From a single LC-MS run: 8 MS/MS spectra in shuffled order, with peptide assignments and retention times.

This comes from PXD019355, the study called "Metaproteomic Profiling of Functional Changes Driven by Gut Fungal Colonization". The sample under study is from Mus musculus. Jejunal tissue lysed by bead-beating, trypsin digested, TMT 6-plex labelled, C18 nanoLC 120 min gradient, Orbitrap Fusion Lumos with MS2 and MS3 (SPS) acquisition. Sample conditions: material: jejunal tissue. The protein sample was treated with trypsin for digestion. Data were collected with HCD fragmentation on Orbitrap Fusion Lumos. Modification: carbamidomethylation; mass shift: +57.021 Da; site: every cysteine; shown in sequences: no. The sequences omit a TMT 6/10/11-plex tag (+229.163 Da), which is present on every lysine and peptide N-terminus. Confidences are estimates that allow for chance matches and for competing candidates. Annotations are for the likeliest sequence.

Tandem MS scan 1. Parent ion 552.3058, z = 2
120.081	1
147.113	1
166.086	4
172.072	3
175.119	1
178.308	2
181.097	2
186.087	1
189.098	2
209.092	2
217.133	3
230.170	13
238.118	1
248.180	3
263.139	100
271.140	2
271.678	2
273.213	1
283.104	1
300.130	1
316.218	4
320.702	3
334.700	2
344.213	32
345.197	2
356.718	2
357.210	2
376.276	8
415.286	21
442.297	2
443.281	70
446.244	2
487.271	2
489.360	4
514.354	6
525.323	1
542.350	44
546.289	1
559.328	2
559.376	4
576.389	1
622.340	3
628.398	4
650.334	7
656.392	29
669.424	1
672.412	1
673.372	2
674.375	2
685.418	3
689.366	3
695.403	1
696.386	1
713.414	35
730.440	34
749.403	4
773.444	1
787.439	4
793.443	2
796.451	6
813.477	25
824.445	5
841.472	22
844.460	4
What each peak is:
166.086 → y1
263.139 → y2
344.213 → b1
443.281 → b2
542.350 → b3
656.392 → b4
713.414 → b5
841.472 → b6
525.323 → b3-NH3
695.403 → b5-H2O
696.386 → b5-NH3
824.445 → b6-NH3
316.218 → a1
415.286 → a2
514.354 → a3
628.398 → a4
685.418 → a5
813.477 → a6
172.072 → NG internal
186.087 → GQ internal
271.140 → VNG internal
300.130 → NGQ internal
120.081 → F immonium
230.170 → whole tag
Peptide: NVVNGQPF
Posterior probability: 99%
Recorded at 76.4 min

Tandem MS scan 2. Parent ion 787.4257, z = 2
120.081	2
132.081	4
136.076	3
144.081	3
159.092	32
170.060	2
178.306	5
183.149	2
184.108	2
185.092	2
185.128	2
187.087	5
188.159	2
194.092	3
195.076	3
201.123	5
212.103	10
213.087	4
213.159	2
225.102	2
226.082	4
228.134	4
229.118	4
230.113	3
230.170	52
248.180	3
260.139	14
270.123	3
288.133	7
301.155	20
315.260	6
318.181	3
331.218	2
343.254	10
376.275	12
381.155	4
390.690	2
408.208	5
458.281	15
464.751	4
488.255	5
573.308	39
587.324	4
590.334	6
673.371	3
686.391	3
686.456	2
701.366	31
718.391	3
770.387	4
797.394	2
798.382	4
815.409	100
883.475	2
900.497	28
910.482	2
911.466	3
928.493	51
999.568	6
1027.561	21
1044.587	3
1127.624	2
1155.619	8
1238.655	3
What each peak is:
318.181 → y2
343.254 → b1
458.281 → b2
573.308 → b3
701.366 → b4
815.409 → b5
928.493 → b6
1027.561 → b7
1155.619 → b8
797.394 → b5-H2O
798.382 → b5-NH3
910.482 → b6-H2O
911.466 → b6-NH3
1238.655 → b9-H2O
315.260 → a1
673.371 → a4
900.497 → a6
999.568 → a7
1127.624 → a8
212.103 → QT-H2O internal
213.159 → LV internal
228.134 → NL internal
230.113 → QT internal
260.139 → TW-CO internal
270.123 → TW-H2O internal
288.133 → TW internal
159.092 → W immonium
230.170 → whole tag
Peptide: LDDQNLVQTWL
Posterior probability: 99%
Recorded at 127.3 min

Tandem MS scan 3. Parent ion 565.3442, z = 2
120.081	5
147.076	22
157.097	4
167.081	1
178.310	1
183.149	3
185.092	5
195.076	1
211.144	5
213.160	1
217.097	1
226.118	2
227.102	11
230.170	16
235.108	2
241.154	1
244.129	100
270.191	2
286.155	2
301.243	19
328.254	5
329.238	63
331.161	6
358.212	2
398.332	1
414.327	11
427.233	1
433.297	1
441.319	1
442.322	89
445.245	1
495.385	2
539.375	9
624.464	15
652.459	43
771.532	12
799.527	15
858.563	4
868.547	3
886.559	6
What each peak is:
147.076 → y1
244.129 → y2
331.161 → y3
329.238 → b1
442.322 → b2
539.375 → b3
652.459 → b4
799.527 → b5
886.559 → b6
226.118 → y2-H2O
227.102 → y2-NH3
868.547 → b6-H2O
301.243 → a1
414.327 → a2
624.464 → a4
771.532 → a5
858.563 → a6
157.097 → SP-CO internal
167.081 → SP-H2O internal
183.149 → IP-CO internal
185.092 → SP internal
211.144 → IP internal
217.097 → FS-H2O internal
235.108 → FS internal
358.212 → PLF internal
445.245 → PLFS internal
120.081 → F immonium
230.170 → whole tag
Peptide: VIPLFSPQ
Posterior probability: 99%
Recorded at 123.4 min

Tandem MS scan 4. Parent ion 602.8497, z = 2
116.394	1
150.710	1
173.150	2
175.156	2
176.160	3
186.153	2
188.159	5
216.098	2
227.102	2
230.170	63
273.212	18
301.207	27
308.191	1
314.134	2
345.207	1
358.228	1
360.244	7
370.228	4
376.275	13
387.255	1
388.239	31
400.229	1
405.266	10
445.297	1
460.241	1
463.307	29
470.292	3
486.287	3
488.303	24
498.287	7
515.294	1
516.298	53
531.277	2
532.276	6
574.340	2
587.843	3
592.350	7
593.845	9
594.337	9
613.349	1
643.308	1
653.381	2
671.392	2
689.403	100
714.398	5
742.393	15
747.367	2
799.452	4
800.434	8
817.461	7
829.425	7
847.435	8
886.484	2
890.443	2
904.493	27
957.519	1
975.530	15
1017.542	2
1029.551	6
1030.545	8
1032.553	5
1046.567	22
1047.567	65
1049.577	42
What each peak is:
376.275 → y1
463.307 → y2
592.350 → y3
689.403 → y4
345.207 → y4²⁺
817.461 → y5
904.493 → y6
301.207 → b1
388.239 → b2
516.298 → b3
613.349 → b4
742.393 → b5
829.425 → b6
445.297 → y2-H2O
574.340 → y3-H2O
671.392 → y4-H2O
799.452 → y5-H2O
800.434 → y5-NH3
400.229 → y5-H2O²⁺
886.484 → y6-H2O
370.228 → b2-H2O
498.287 → b3-H2O
273.212 → a1
360.244 → a2
488.303 → a3
714.398 → a5
593.845 → precursor-H2O²⁺
594.337 → precursor-NH3²⁺
216.098 → SQ internal
227.102 → PE internal
314.134 → PES internal
230.170 → whole tag
Peptide: ASQPESK
Posterior probability: 99%
Recorded at 18.5 min

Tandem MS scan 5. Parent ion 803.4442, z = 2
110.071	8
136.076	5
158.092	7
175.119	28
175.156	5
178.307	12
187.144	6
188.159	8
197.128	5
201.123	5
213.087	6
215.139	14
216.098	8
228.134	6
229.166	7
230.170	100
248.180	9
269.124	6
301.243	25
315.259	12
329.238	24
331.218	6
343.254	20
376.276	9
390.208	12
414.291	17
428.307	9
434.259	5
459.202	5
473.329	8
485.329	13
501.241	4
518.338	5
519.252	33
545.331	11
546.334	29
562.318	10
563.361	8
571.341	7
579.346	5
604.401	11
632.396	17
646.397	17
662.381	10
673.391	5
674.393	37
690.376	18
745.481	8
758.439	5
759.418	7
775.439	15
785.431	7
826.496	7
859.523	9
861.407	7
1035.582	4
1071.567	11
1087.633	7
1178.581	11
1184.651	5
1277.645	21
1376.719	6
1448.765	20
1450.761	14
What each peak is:
175.119 → y1
390.208 → y3
519.252 → y4
861.407 → y7
1178.581 → y10
1277.645 → y11
329.238 → b1
428.307 → b2
485.329 → b3
632.396 → b4
745.481 → b5
859.523 → b6
1087.633 → b8
158.092 → y1-NH3
501.241 → y4-H2O
301.243 → a1
604.401 → a4
230.170 → whole tag
Peptide: VVGFLNIDESQR
Posterior probability: 99%
Recorded at 98.8 min

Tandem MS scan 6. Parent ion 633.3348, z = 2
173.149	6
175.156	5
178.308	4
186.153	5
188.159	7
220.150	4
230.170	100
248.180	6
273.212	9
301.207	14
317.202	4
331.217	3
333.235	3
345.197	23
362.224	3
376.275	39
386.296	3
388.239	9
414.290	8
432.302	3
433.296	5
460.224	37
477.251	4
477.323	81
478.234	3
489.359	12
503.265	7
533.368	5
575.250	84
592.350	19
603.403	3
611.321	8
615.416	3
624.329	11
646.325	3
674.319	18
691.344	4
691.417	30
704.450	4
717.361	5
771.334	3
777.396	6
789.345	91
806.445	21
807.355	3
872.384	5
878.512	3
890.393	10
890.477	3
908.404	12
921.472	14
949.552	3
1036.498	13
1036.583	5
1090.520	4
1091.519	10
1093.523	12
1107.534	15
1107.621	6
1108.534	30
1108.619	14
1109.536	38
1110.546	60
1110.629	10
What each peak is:
376.275 → y1
477.323 → y2
592.350 → y3
691.417 → y4
806.445 → y5
921.472 → y6
345.197 → b1
460.224 → b2
575.250 → b3
674.319 → b4
789.345 → b5
890.393 → b6
771.334 → b5-H2O
872.384 → b6-H2O
317.202 → a1
646.325 → a4
624.329 → precursor-H2O²⁺
230.170 → whole tag
Peptide: DDDVDTK
Posterior probability: 99%
Recorded at 31.2 min

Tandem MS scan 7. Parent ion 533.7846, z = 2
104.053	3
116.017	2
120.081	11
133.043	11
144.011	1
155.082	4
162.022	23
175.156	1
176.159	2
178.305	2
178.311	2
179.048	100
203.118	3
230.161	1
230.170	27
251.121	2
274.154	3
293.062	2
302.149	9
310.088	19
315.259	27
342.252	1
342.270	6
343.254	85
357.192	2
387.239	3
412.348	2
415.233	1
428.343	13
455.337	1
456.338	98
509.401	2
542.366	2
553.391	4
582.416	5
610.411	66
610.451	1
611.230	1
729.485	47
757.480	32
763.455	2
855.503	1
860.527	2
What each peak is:
179.048 → y1
310.088 → y2
611.230 → y5
343.254 → b1
456.338 → b2
553.391 → b3
610.411 → b4
757.480 → b5
315.259 → a1
428.343 → a2
582.416 → a4
729.485 → a5
155.082 → PG internal
302.149 → PGF internal
415.233 → IPGF internal
104.053 → M immonium
120.081 → F immonium
133.043 → C(cam) immonium
230.170 → whole tag
Peptide: IIPGFMC
Posterior probability: 98%
Recorded at 124.3 min

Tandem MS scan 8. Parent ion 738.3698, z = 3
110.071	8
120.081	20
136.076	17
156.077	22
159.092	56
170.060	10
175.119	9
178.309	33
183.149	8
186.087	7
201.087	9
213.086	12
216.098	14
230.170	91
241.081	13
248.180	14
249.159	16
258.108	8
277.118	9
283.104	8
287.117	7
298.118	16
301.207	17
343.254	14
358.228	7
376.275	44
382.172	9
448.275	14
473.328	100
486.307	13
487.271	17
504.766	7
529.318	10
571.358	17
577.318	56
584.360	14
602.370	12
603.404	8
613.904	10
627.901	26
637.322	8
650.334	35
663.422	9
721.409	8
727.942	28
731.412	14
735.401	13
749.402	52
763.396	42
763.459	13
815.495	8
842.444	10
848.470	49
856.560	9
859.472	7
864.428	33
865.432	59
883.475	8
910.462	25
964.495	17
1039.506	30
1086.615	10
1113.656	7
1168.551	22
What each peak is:
376.275 → y1
473.328 → y2
602.370 → y3
731.412 → y4
859.472 → y5
301.207 → b1
448.275 → b2
577.318 → b3
763.396 → b4
910.462 → b5
1039.506 → b6
1168.551 → b7
584.360 → y3-H2O
842.444 → y5-NH3
735.401 → a4
120.081 → F immonium
159.092 → W immonium
230.170 → whole tag
Peptide: AFEWFEEWQEEPK
Posterior probability: 99%
Recorded at 121.8 min